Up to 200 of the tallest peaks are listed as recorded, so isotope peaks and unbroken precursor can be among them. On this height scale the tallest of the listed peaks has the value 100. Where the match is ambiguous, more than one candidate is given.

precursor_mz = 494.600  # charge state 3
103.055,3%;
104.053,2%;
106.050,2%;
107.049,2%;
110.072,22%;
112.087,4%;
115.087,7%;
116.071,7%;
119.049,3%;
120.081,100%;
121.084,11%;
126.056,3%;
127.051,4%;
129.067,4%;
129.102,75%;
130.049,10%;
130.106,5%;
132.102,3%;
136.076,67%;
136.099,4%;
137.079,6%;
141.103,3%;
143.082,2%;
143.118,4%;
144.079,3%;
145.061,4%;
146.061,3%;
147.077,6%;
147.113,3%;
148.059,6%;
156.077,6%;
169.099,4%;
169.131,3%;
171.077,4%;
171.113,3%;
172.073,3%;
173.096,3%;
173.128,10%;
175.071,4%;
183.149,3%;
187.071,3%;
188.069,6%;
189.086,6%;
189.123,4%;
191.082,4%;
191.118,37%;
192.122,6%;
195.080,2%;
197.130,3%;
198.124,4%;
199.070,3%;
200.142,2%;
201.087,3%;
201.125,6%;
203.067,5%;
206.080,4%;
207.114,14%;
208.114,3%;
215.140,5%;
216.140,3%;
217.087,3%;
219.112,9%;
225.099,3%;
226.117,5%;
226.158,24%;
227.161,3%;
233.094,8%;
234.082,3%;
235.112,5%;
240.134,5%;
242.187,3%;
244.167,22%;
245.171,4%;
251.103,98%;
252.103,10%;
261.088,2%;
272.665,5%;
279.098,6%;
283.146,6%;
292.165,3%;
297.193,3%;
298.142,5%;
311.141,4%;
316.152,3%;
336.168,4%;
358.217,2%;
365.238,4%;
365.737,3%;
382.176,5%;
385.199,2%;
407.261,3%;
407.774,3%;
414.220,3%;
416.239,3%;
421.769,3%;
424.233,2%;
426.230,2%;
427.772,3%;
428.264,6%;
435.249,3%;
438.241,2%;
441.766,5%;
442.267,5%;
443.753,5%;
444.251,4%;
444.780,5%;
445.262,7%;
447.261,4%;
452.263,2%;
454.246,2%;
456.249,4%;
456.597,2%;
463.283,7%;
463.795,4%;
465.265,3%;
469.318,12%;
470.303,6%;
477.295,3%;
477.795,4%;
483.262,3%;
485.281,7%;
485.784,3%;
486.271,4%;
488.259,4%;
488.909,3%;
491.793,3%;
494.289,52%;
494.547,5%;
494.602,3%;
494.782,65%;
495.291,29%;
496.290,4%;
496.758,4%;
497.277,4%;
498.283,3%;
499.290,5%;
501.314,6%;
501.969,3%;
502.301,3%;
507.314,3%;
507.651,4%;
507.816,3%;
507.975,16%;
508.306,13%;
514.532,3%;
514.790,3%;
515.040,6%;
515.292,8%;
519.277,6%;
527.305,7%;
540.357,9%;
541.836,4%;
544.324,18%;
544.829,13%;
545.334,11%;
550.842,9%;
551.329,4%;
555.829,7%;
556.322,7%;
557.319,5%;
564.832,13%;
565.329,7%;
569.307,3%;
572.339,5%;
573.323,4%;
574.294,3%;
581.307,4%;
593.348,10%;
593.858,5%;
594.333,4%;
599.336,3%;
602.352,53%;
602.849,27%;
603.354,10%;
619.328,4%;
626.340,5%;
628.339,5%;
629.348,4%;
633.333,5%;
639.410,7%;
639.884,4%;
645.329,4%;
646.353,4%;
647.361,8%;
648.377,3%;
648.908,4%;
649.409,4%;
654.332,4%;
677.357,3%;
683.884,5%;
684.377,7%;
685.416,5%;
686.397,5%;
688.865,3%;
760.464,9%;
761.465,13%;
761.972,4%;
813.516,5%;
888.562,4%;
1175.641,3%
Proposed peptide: DYDSLKLKKDSLG, almost certain, 99%
PTMs: none | Chemical formula: C65H108N16O23 | Theoretical neutral mass: 1480.7773 Da | Backbone bonds with an ion: 8 of 12 | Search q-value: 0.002 | Source protein: FYN-binding protein 1 (FYB1, O15117) | Taxon: Homo sapiens | Order not fixed by the main ion series: D3-S4, K9-S11, L12-G13
Marked peaks: 189.123 -> y2 | 519.277 -> y5 | 647.361 -> y6 | 760.464 -> y7 | 888.562 -> y8 | 444.780 -> y8²⁺ | 501.314 -> y9²⁺ | 602.352 -> y11²⁺ | 683.884 -> y12²⁺ | 279.098 -> b2 | 171.113 -> y2-H2O | 593.348 -> y11-H2O²⁺ | 261.088 -> b2-H2O | 251.103 -> a2 | 494.602 -> precursor³⁺ | 298.142 -> int(DSL-H2O) | 316.152 -> int(DSL) | 136.076 -> imm Y | 137.079 -> imm Y isotope | 252.103 -> a2 isotope | 602.849 -> y11²⁺ isotope | 603.354 -> y11²⁺ 2nd isotope

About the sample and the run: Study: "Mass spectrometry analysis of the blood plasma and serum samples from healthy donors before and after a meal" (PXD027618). The sample was taken from Homo sapiens. Was there a digestion step? No, the peptides were measured without protease treatment. The instrument used was Q Exactive HF.